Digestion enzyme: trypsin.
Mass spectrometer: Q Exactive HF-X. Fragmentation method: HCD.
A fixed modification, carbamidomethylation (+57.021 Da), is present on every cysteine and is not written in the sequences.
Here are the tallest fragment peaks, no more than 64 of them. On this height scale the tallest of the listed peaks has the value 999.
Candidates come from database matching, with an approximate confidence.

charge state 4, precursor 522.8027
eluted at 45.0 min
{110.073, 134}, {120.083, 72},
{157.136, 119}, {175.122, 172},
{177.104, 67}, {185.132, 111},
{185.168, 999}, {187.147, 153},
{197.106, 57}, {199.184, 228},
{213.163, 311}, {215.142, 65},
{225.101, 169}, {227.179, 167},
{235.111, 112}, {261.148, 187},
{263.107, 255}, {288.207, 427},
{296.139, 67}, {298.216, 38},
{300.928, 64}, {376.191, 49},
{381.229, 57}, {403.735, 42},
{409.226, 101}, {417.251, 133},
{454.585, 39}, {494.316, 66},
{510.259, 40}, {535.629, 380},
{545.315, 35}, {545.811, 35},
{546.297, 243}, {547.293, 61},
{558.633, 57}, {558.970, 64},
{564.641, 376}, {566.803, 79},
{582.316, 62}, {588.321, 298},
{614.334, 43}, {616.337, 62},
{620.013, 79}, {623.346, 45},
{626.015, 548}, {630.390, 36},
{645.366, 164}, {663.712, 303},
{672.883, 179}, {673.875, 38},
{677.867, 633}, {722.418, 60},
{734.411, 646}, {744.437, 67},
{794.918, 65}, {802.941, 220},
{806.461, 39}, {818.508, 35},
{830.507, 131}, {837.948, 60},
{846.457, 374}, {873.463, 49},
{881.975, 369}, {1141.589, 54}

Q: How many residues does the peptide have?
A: A total of 19 residues.

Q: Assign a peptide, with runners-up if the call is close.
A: VLLASHLGRPNGEVVEELR [confident, 99%]

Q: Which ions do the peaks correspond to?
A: y1 = 175.122, y2 = 288.207, y3 = 417.251, y4 = 546.297, y5 = 645.366, y6 = 744.437, y12^2+ = 677.867, y13^2+ = 734.411, y14^2+ = 802.941, y14^3+ = 535.629, y15^2+ = 846.457, y15^3+ = 564.641, y16^2+ = 881.975, y16^3+ = 588.321, y17^3+ = 626.015, y18^3+ = 663.712, b2 = 213.163, b13^2+ = 672.883, b14^2+ = 722.418, y15-NH3^2+ = 837.948, y16-NH3^2+ = 873.463, a2 = 185.168, internal LA-CO = 157.136, internal LA = 185.132, internal SH-CO = 197.106, internal LL-CO = 199.184, internal SH = 225.101, internal LL = 227.179, internal ASH = 296.139, internal LLA = 298.216, internal LASH = 409.226, imm H = 110.073